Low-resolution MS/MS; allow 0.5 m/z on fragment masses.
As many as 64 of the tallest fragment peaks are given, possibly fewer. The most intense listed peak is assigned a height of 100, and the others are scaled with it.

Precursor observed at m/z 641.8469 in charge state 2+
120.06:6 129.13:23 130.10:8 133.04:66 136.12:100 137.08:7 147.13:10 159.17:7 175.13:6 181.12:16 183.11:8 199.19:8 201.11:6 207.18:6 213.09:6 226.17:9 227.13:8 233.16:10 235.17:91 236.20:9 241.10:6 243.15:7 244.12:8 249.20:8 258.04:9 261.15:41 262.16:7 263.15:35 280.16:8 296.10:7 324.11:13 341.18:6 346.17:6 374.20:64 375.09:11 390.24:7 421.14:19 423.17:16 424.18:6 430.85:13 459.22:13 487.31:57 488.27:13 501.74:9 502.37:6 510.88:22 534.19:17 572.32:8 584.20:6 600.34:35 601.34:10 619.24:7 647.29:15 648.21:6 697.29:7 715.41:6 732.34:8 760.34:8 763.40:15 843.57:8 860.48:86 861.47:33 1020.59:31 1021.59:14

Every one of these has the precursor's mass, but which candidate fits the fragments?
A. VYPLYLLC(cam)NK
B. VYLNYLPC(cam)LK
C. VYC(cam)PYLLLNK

Best fit: C
How many b and y ions does each candidate match? 9 for A, 4 for B and 12 for C.

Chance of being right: 0.99
Fragment assignments: 129.13: y1-18, 136.12: immonium Y, 147.13: y1, 235.17: a2, 243.15: y2-18, 244.12: y2-17, 261.15: y2, 263.15: b2, 374.20: y3, 375.09: y3 M+1, 423.17: b3, 424.18: b3 M+1, 430.85: y7^2, 487.31: y4, 488.27: y4 M+1, 510.88: y8^2, 600.34: y5, 601.34: y5 M+1, 763.40: y6, 843.57: y7-17, 860.48: y7, 861.47: y7 M+1, 1020.59: y8, 1021.59: y8 M+1